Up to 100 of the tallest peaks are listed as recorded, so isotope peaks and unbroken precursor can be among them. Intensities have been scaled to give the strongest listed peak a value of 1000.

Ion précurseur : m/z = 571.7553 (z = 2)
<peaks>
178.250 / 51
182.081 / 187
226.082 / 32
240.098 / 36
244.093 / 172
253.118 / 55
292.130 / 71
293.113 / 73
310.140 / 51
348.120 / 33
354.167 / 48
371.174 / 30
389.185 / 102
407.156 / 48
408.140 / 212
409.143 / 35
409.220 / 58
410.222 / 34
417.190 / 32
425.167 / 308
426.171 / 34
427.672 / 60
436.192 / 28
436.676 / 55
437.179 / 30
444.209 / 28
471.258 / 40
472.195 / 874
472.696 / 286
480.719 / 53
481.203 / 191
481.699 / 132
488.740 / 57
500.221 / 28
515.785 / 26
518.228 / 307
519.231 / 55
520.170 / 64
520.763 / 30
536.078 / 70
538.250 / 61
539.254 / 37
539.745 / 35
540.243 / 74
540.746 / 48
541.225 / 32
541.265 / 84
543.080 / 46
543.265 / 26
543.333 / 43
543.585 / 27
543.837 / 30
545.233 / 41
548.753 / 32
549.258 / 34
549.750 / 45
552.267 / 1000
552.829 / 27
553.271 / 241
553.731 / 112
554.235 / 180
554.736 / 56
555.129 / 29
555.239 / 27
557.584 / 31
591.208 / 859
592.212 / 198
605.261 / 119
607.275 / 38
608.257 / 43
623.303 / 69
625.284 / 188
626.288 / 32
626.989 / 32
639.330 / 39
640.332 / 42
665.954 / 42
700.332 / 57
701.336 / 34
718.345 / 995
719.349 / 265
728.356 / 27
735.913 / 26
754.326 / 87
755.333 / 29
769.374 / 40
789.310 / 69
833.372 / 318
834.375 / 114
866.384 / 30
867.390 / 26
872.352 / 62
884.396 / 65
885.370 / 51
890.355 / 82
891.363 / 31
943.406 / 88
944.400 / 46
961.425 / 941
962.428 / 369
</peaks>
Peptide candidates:
- KEMESIDQY: very high, 99%
Mods: none; Theoretical neutral mass: 1141.4961 Da; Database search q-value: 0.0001; Source protein: Nucleolar and spindle-associated protein 1 (NUSAP1, Q9BXS6); Location: 194-202; Species: Homo sapiens; Residues whose order the peaks leave open: K1-E2
Identified fragments: y1 at 182.081, y2-H2O at 292.130, y2-NH3 at 293.113, y2 at 310.140, int MES at 348.120, b3-H2O at 371.174, b3 at 389.185, y3-H2O at 407.156, y3-NH3 at 408.140, y3-NH3 M+1 at 409.143, b7++ at 417.190, y3 at 425.167, y3 M+1 at 426.171, int SIDQ at 444.209, b4-H2O at 500.221, b4 at 518.228, b4 M+1 at 519.231, y4 at 538.250, y4 M+1 at 539.254, b5 at 605.261, y5-H2O at 607.275, y5-NH3 at 608.257, y5 at 625.284, y5 M+1 at 626.288, b6-H2O at 700.332, b6-H2O M+1 at 701.336, b6 at 718.345, b6 M+1 at 719.349, y6 at 754.326, y6 M+1 at 755.333, b7 at 833.372, b7 M+1 at 834.375, y7 at 885.370, b8 at 961.425, b8 M+1 at 962.428
Apparently also in the isolation window: NEM[Oxidation]EAPTTAY/2 at m/z 571.74, with b2 at 244.093, y2 at 253.118, y3 at 354.167, b4 at 520.170, y5 at 552.267, b5 at 591.208, y6 at 623.303, b7 at 789.310, b8 at 890.355

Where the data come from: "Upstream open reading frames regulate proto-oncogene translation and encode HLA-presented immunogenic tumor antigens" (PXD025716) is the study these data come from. Biological source: Homo sapiens. Experimental condition: material: CD34-enriched hematopoietic progenitor cells from mobilized blood; clinical group: benign (no hematological malignancy); extract: HLA class I peptides (W6/32 immunoaffinity); method: nano-LC-MS/MS, Orbitrap Fusion Lumos, CID, positive. The spectra come from peptides that were not subjected to protease digestion. Which fragmentation method? CID.